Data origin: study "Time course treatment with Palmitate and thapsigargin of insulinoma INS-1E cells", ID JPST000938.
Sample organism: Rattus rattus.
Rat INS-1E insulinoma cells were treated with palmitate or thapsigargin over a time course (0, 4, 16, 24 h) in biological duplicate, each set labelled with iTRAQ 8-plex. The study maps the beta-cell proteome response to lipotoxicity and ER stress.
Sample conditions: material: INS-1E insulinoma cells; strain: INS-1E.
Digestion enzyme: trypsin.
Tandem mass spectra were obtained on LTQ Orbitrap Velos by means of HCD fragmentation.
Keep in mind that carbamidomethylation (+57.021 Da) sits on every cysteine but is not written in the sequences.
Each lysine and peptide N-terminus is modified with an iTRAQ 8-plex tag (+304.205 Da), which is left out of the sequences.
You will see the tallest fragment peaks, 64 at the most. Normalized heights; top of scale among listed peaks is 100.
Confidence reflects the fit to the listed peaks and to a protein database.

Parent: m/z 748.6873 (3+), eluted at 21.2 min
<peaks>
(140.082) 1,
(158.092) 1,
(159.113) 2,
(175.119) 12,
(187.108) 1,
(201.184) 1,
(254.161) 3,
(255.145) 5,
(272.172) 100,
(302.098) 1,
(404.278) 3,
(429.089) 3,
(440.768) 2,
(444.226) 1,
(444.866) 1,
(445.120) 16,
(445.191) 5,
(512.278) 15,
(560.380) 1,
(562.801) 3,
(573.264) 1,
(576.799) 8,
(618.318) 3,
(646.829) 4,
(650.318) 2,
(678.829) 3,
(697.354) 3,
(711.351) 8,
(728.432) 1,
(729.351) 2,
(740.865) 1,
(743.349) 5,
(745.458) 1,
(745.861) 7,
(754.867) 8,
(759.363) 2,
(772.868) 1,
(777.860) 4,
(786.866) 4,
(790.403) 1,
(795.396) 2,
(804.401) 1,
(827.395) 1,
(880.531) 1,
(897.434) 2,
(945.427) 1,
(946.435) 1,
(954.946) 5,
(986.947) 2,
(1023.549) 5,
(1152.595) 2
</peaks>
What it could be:
1) VRGQYDEM(ox)GESVADDPR	confident
Modified residues: oxidation on M8 | Chemical formula: C85[13C]7H146N27[15N]O35S | Calculated monoisotopic mass: 2243.0431 Da | Precursor error: -1.4 ppm | Cleavages seen: 12 of 16 | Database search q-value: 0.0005 | Protein: Protein piccolo (Pclo, Q9JKS6) | Location: 3364-3380 | Measured neutral mass: 2243.040 Da | Stretches of unproven order: G3-Q4, Y5-D6, A13-D15
Peak labels: y1-NH3 158.092, SV-CO internal 159.113, y1 175.119, SV internal 187.108, y2-H2O 254.161, y2-NH3 255.145, y2 272.172, ADD internal 302.098, b1 404.278, b6²⁺ 512.278, b2 560.380, y5 573.264, b7²⁺ 576.799, b8²⁺ 650.318, b9²⁺ 678.829, b4-NH3 728.432, b10²⁺ 743.349, b4 745.458, y7 759.363, b11-H2O²⁺ 777.860, b11²⁺ 786.866, b12-H2O²⁺ 827.395, y9 945.427, y9 iso1 946.435, b15²⁺ 986.947, b6 1023.549, b7 1152.595